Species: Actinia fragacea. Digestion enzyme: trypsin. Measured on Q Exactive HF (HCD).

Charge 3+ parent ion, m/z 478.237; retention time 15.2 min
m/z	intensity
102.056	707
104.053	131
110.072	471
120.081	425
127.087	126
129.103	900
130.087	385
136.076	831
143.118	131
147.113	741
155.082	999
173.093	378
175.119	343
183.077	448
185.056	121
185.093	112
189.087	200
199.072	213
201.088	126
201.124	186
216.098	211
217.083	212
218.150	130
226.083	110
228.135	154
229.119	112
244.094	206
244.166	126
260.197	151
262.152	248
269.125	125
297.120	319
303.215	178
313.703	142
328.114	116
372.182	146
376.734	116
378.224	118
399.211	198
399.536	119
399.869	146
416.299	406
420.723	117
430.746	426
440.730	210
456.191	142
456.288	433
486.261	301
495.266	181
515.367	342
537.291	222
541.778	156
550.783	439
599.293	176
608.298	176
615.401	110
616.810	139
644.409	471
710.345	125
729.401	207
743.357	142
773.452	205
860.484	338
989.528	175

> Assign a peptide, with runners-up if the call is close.
EANEESEEVLRK
Match probability: 0.99

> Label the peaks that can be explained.
- y1, 147.113
- y2, 303.215
- y3, 416.299
- y4, 515.367
- y5, 644.409
- y6, 773.452
- y7, 860.484
- y7(2+), 430.746
- y8, 989.528
- y8(2+), 495.266
- y10(2+), 616.810
- b2, 201.088
- y1-18, 129.103
- y1-17, 130.087
- y5-18(2+), 313.703
- y6-18(2+), 378.224
- y8-18(2+), 486.261
- y9-18(2+), 550.783
- y10-17(2+), 608.298
- b2-18, 183.077
- b3-18, 297.120
- a1, 102.056
- a2, 173.093
- internal ES-28, 189.087
- internal ES-18, 199.072
- internal EV-28, 201.124
- internal NE-28, 216.098
- internal ES, 217.083
- internal NE-18, 226.083
- internal EV, 229.119
- internal NE, 244.094